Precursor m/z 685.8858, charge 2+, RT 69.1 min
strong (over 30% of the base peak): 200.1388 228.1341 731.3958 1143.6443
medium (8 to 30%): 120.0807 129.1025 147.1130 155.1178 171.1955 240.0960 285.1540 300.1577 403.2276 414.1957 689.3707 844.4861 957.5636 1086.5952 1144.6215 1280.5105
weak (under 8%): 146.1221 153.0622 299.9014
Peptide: NLGELINTLNAAK
Chance of being right: 99%
Modified residues: none; Molecular formula: C59H103N17O20; Mass error: +0.4 ppm; Intensity explained: 76%; Backbone bonds with an ion: 7 of 12; From protein: Triosephosphate isomerase (TPI1, Q5E956); Taxon: Bos taurus; Specificity: one end was not made by the enzyme
Interpreted peaks: [(129.1025, "y1-H2O"), (147.1130, "y1"), (200.1388, "a2"), (228.1341, "b2"), (285.1540, "b3"), (403.2276, "y4"), (414.1957, "b4"), (731.3958, "y7"), (844.4861, "y8"), (957.5636, "y9"), (1086.5952, "y10"), (1143.6443, "y11")]

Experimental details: Sample from Bos taurus. The sample: strain: German Holstein; material: kidney cortex and medulla; medium: total mixed ration, 15% crude protein. Proteins were proteolysed with trypsin. Instrument for these spectra: Q Exactive HF.